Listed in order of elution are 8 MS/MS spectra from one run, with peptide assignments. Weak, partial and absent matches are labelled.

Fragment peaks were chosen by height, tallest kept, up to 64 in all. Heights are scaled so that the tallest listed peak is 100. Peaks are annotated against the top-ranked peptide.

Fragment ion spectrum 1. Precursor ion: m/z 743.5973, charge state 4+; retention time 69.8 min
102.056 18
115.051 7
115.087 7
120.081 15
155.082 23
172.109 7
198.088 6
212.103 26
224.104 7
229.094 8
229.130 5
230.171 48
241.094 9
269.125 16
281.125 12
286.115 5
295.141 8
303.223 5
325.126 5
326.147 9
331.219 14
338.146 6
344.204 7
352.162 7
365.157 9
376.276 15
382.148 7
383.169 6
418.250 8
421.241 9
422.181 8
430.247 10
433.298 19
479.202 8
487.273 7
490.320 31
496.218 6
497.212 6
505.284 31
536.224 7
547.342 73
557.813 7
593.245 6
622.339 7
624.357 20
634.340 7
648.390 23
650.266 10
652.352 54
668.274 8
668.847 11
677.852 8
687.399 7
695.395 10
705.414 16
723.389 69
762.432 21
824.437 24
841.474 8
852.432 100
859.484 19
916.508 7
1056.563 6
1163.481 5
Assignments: [(376.276, "y_1"), (433.298, "y_2"), (490.320, "y_3"), (547.342, "y_4"), (648.390, "y_5"), (705.414, "y_6"), (762.432, "y_7"), (859.484, "y_8"), (430.247, "y_8 2+"), (916.508, "y_9"), (331.219, "b_1"), (418.250, "b_2"), (505.284, "b_3"), (652.352, "b_4"), (723.389, "b_5"), (852.432, "b_6"), (687.399, "y_6-H2O"), (344.204, "y_6-H2O 2+"), (841.474, "y_8-H2O"), (421.241, "y_8-H2O 2+"), (1056.563, "y_11-H3PO4"), (677.852, "y_15-H3PO4 2+"), (487.273, "b_3-H2O"), (634.340, "b_4-H2O"), (303.223, "a_1"), (624.357, "a_4"), (695.395, "a_5"), (824.437, "a_6"), (115.051, "internal-GG"), (155.082, "internal-PG"), (212.103, "internal-PGG"), (229.094, "internal-GGGG"), (269.125, "internal-PGGG"), (326.147, "internal-PGGGG"), (383.169, "internal-PGGGGG"), (102.056, "immonium E"), (120.081, "immonium F"), (230.171, "tag ion")]
Possible peptides: {"[TMT6plex]-TSSFAEPGGGGGGGGGGPGGSAS[Phospho]GPGGTGGGK[TMT6plex]": "leaning, 75%", "[TMT6plex]-TSSFAEPGGGGGGGGGGPGGS[Phospho]ASGPGGTGGGK[TMT6plex]": "doubtful, 25%"}
These differ only in where the modification sits.

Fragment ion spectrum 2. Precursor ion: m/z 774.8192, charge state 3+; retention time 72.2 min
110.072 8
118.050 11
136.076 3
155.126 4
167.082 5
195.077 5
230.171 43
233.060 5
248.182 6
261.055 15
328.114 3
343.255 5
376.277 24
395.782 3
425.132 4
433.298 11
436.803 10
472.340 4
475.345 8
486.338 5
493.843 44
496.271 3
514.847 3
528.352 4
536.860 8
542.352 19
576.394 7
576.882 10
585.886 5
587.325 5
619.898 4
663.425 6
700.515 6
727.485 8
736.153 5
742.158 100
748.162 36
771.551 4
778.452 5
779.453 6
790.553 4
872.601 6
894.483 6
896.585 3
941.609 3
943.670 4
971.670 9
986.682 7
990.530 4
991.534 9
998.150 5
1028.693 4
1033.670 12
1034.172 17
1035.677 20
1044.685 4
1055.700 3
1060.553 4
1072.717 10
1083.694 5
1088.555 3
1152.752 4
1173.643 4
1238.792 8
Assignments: [(376.277, "y_1"), (433.298, "y_2"), (790.553, "y_3"), (395.782, "y_3 2+"), (986.682, "y_5"), (493.843, "y_5 2+"), (343.255, "b_1"), (700.515, "b_2"), (771.551, "b_3"), (872.601, "b_4"), (436.803, "b_4 2+"), (971.670, "b_5"), (486.338, "b_5 2+"), (1072.717, "b_6"), (536.860, "b_6 2+"), (941.609, "y_12-H3PO4 2+"), (528.352, "b_6-NH3 2+"), (1152.752, "b_7-NH3"), (1238.792, "b_8-H3PO4"), (619.898, "b_8-H3PO4 2+"), (896.585, "b_11-H3PO4 2+"), (943.670, "a_5"), (742.158, "precursor-H3PO4 3+"), (230.171, "tag ion")]
Possible peptides: {"[TMT6plex]-LK[TMT6plex]ATVTPS[Phospho]PVK[TMT6plex]GK[TMT6plex]": "confident, 99%"}
Chemical formula: C92[13C]16H189N20[15N]4O28P
Bonds covered: 10 of 12

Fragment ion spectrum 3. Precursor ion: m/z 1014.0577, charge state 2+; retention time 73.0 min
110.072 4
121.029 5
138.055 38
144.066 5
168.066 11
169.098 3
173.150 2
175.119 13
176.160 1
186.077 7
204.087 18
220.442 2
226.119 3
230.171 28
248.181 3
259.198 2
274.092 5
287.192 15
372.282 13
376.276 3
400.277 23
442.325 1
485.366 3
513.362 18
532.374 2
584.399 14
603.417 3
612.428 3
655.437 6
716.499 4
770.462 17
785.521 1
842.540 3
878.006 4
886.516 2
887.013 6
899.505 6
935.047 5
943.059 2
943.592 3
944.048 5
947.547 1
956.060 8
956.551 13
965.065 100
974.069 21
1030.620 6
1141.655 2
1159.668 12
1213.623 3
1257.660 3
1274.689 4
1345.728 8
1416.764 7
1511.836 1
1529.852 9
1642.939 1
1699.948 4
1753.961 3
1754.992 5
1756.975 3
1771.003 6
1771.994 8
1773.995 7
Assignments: [(175.119, "y_1"), (532.374, "y_2"), (603.417, "y_3"), (716.499, "y_4"), (287.192, "b_1"), (400.277, "b_2"), (513.362, "b_3"), (584.399, "b_4"), (655.437, "b_5"), (770.462, "b_6"), (899.505, "b_7"), (785.521, "y_5-H3PO4"), (842.540, "y_6-H3PO4"), (943.592, "y_7-H3PO4"), (1030.620, "y_8-H3PO4"), (1159.668, "y_9-H3PO4"), (1274.689, "y_10-H3PO4"), (1345.728, "y_11-H3PO4"), (1416.764, "y_12-H3PO4"), (1529.852, "y_13-H3PO4"), (1642.939, "y_14-H3PO4"), (1213.623, "b_11-H3PO4"), (878.006, "b_14-H3PO4 2+"), (259.198, "a_1"), (372.282, "a_2"), (485.366, "a_3"), (965.065, "precursor-H3PO4 2+"), (230.171, "tag ion")]
Possible peptides: {"[TMT6plex]-GILAADESTGS[Phospho]IAK[TMT6plex]R": "fairly confident, 95%"}
Chemical formula: C78[13C]8H150N21[15N]2O30P
Bonds covered: 11 of 14

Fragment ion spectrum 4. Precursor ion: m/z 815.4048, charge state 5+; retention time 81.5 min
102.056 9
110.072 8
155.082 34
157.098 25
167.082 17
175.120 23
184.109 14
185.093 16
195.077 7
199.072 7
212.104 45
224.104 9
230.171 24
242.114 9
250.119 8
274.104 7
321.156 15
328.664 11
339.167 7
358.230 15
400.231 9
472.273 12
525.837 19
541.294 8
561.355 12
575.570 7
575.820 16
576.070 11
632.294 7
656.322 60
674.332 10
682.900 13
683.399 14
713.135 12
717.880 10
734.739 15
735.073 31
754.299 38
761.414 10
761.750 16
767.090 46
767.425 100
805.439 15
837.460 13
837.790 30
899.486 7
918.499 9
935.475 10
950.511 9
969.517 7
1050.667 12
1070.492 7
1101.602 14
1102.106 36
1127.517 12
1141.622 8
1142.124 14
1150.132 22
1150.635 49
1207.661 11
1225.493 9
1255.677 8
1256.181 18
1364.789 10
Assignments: [(175.120, "y_1"), (400.231, "y_3"), (1050.667, "y_7"), (525.837, "y_7 2+"), (561.355, "y_8 2+"), (1364.789, "y_10"), (682.900, "y_10 2+"), (1101.602, "y_17 2+"), (734.739, "y_17 3+"), (1150.132, "y_18 2+"), (767.090, "y_18 3+"), (1255.677, "y_20 2+"), (837.460, "y_20 3+"), (358.230, "b_1"), (472.273, "b_2"), (754.299, "b_4"), (1225.493, "b_9"), (1141.622, "y_18-NH3 2+"), (541.294, "b_3-H3PO4"), (656.322, "b_4-H3PO4"), (1070.492, "b_8-H3PO4"), (1127.517, "b_9-H3PO4"), (212.104, "internal-GPG"), (224.104, "internal-GPS-H2O"), (242.114, "internal-GPS"), (274.104, "internal-SEG"), (339.167, "internal-PGPS"), (102.056, "immonium E"), (230.171, "tag ion"), (683.399, "y_10 2+ isotope"), (735.073, "y_17 3+ isotope"), (767.425, "y_18 3+ isotope"), (837.790, "y_20 3+ isotope"), (1102.106, "y_17 2+ isotope"), (1142.124, "y_18-NH3 2+ isotope"), (1150.635, "y_18 2+ isotope"), (1256.181, "y_20 2+ isotope")]
Possible peptides: {"[TMT6plex]-QNS[Phospho]DPTSEGPGPSPNPPSWVRPDNEAPPK[TMT6plex]VPQR": "fairly confident, 90%"}
Chemical formula: C168[13C]8H273N48[15N]2O59P
Bonds covered: 12 of 32

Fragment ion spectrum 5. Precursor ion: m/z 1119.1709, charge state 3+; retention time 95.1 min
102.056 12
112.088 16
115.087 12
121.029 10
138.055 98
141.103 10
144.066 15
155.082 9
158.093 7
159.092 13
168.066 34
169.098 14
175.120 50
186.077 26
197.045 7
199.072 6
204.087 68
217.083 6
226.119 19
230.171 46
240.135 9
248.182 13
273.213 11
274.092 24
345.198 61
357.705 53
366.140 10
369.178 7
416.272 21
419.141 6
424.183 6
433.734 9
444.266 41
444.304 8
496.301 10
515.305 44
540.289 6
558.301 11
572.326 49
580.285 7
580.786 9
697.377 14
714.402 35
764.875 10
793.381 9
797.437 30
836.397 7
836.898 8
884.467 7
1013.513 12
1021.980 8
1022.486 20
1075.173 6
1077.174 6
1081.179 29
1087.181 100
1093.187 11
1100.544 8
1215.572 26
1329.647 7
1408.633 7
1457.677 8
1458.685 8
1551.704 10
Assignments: [(175.120, "y_1"), (444.304, "y_3"), (345.198, "b_1"), (444.266, "b_2"), (515.305, "b_3"), (572.326, "b_4"), (797.437, "b_6"), (884.467, "b_7"), (1013.513, "b_8"), (1100.544, "b_9"), (1215.572, "b_10"), (158.093, "y_1-NH3"), (369.178, "y_6-H2O 2+"), (714.402, "y_7-H3PO4"), (357.705, "y_7-H3PO4 2+"), (580.285, "y_11-H3PO4 2+"), (836.397, "y_17-H3PO4 2+"), (1021.980, "y_20-H3PO4 2+"), (416.272, "a_2"), (226.119, "internal-AGP"), (240.135, "internal-PAA"), (419.141, "internal-SESD"), (102.056, "immonium E"), (112.088, "immonium R-NH3"), (159.092, "immonium W"), (230.171, "tag ion"), (580.786, "y_11-H3PO4 2+ isotope"), (836.898, "y_17-H3PO4 2+ isotope")]
Possible peptides: {"[TMT6plex]-DVAGPQSESDLEESGPAAEWSGDGS[Phospho]GSLRR": "tentative, 55%", "[TMT6plex]-DVAGPQSESDLEESGPAAEWSGDGSGS[Phospho]LRR": "tentative, 45%"}
These differ only in where the modification sits.

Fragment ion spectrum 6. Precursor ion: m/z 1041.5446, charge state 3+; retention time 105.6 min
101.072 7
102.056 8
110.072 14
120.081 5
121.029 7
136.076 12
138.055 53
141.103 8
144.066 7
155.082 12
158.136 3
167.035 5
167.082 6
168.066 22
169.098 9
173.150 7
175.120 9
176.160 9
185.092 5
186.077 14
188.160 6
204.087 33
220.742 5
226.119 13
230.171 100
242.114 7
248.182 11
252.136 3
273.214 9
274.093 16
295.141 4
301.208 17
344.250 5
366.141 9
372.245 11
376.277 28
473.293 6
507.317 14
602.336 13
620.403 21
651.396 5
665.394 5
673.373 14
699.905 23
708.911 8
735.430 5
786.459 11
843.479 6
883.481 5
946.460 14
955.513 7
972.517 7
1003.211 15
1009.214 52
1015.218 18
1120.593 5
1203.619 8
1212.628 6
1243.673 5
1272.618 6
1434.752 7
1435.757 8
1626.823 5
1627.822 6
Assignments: [(376.277, "y_1"), (507.317, "y_2"), (620.403, "y_3"), (735.430, "y_4"), (955.513, "y_6"), (1626.823, "y_13"), (301.208, "b_1"), (372.245, "b_2"), (473.293, "b_3"), (602.336, "b_4"), (673.373, "b_5"), (786.459, "b_6"), (843.479, "b_7"), (972.517, "b_8"), (665.394, "b_9 2+"), (699.905, "b_10-H3PO4 2+"), (273.214, "a_1"), (344.250, "a_2"), (102.056, "immonium E"), (136.076, "immonium Y"), (230.171, "tag ion"), (1627.822, "y_13 isotope")]
Possible peptides: {"[TMT6plex]-AATEALGEK[TMT6plex]S[Phospho]PEGTTVSGYDIMK[TMT6plex]": "fairly confident, 90%"}
Chemical formula: C124[13C]12H224N28[15N]3O47PS
Bonds covered: 15 of 22

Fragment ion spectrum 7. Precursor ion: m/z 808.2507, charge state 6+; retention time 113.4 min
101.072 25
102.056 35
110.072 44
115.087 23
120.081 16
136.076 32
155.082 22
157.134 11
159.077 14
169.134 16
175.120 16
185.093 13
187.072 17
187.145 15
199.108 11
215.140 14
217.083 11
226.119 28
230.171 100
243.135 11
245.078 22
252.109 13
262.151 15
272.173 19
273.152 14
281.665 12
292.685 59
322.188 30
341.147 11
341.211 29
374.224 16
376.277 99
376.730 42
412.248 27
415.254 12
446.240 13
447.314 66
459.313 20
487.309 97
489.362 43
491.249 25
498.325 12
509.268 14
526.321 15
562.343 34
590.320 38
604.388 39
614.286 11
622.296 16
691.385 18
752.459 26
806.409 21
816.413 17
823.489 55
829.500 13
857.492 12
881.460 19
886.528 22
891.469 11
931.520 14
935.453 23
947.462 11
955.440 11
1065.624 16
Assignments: [(376.277, "y_1"), (447.314, "y_2"), (562.343, "y_3"), (691.385, "y_4"), (806.409, "y_5"), (935.453, "y_6"), (374.224, "b_2"), (487.309, "b_3"), (752.459, "b_6"), (823.489, "b_7"), (1065.624, "b_9"), (459.313, "a_3"), (101.072, "immonium Q"), (102.056, "immonium E"), (110.072, "immonium H"), (230.171, "tag ion")]
Possible peptides: {"[TMT6plex]-GSLPPAALEPQTT[Phospho]VIHNPVDGIK[TMT6plex]ESSDSTNTTIEDEDAK[TMT6plex]": "doubtful, 15%", "[TMT6plex]-GSLPPAALEPQTTVIHNPVDGIK[TMT6plex]ESSDSTNTT[Phospho]IEDEDAK[TMT6plex]": "doubtful, 10%", "[TMT6plex]-GSLPPAALEPQTTVIHNPVDGIK[TMT6plex]ES[Phospho]SDSTNTTIEDEDAK[TMT6plex]": "doubtful, 10%", "[TMT6plex]-GSLPPAALEPQT[Phospho]TVIHNPVDGIK[TMT6plex]ESSDSTNTTIEDEDAK[TMT6plex]": "doubtful, 10%"}
These differ only in where the modification sits.

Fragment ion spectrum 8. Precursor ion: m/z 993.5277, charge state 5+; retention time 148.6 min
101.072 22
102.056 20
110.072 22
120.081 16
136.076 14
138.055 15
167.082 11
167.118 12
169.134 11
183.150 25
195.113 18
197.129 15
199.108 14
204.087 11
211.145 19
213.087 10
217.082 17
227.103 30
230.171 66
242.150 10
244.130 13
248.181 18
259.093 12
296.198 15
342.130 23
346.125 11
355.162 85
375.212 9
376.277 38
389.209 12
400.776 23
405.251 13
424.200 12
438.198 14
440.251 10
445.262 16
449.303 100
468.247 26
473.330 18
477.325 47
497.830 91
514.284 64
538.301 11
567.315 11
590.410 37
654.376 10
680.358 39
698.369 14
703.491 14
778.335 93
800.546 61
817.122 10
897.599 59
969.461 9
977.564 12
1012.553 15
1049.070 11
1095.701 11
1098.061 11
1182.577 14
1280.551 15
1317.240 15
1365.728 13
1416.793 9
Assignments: [(376.277, "y_1"), (477.325, "y_2"), (590.410, "y_3"), (703.491, "y_4"), (800.546, "y_5"), (400.776, "y_5 2+"), (897.599, "y_6"), (449.303, "y_6 2+"), (497.830, "y_7 2+"), (1095.701, "y_8"), (445.262, "b_2"), (1280.551, "b_9"), (514.284, "b_3-H3PO4"), (778.335, "b_5-H3PO4"), (1182.577, "b_9-H3PO4"), (1365.728, "b_21-H3PO4 2+"), (167.118, "internal-PP-CO"), (169.134, "internal-PV-CO"), (183.150, "internal-PL-CO"), (195.113, "internal-PP"), (197.129, "internal-PV"), (199.108, "internal-TP"), (211.145, "internal-PL"), (217.082, "internal-SE"), (227.103, "internal-PE"), (242.150, "internal-LQ"), (259.093, "internal-EE"), (296.198, "internal-PVV"), (342.130, "internal-PED"), (346.125, "internal-SEE"), (355.162, "internal-QPE"), (405.251, "internal-PPPL"), (468.247, "internal-LQPE"), (567.315, "internal-PEQIV"), (101.072, "immonium Q"), (102.056, "immonium E"), (230.171, "tag ion")]
Possible peptides: {"[TMT6plex]-SQS[Phospho]PS[Phospho]PPPLPEDLEK[TMT6plex]APVVLQPEQIVSEEETPPPLLTK[TMT6plex]": "fairly confident, 90%"}
Chemical formula: C209[13C]12H361N46[15N]3O74P2
Bonds covered: 10 of 37

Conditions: The biological source of the sample is Mus musculus. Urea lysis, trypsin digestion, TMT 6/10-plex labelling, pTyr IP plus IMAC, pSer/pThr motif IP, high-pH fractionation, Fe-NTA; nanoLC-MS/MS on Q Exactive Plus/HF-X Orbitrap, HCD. Sample conditions: method: TMT labelled, phosphopeptide enrichment, LC-MS/MS. Cleavage enzyme: trypsin. Tandem mass spectra were obtained by HCD.